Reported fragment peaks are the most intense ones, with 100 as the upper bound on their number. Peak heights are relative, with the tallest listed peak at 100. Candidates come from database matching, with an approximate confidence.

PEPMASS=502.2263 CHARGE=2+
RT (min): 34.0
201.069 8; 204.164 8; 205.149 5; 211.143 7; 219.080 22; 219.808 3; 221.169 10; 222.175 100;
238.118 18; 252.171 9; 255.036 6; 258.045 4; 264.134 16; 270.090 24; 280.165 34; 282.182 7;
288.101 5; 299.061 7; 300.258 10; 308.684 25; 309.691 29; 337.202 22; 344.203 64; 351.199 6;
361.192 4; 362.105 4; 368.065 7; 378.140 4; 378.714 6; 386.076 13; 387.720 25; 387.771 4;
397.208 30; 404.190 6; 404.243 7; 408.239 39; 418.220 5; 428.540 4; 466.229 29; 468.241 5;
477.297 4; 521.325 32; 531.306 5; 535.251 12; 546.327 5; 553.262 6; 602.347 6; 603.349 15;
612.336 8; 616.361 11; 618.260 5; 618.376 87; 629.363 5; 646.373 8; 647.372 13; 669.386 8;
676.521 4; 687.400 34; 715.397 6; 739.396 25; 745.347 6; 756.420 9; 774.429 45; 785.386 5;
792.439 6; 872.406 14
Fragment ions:
ion	m/z
y2	222.175
y6	618.376
y7-H3PO4^2	344.203
y8-H3PO4	774.429
y4	408.239
y7-H3PO4	687.400
y5	521.325
int PLAD	397.208
y6^2	309.691
y8-H3PO4^2	387.720
y3	337.202
b2	219.080
y8	872.406
b3	386.076
b2-H2O	201.069
y2-H2O	204.164
int PL	211.143
int PLA	282.182
b3-H2O	368.065
int SS[+79.9663]	255.036
b3-H3PO4	288.101
y2-NH3	205.149
int S[+79.9663]PL	378.140
Proposed peptide: MSS[+79.9663]PLADAK[+4.0251] (0.99)
PTMs: phosphorylation on S3 and a SILAC label on K9
Formula: C38H63[2H]4N10O17PS
Precursor error: -1.5 ppm
Explained intensity: 60%
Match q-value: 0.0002
Precursor neutral mass: 1002.438 Da

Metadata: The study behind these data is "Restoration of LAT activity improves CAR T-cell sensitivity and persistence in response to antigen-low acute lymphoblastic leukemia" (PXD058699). The origin of the sample is Homo sapiens. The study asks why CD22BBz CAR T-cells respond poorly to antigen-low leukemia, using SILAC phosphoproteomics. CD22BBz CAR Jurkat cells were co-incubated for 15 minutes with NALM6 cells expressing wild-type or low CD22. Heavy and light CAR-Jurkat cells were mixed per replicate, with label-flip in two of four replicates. Recorded for this sample: strain: Jurkat (CD22BBz CAR clone) co-incubated with NALM6; material: cells; time: 15 min co-incubation; extract: phosphopeptides (TiO2 and Fe-NTA enrichment); fraction: high pH fraction 5. Proteolysis: trypsin. The fragmentation method was HCD, and the measurements were made on Q Exactive HF-X.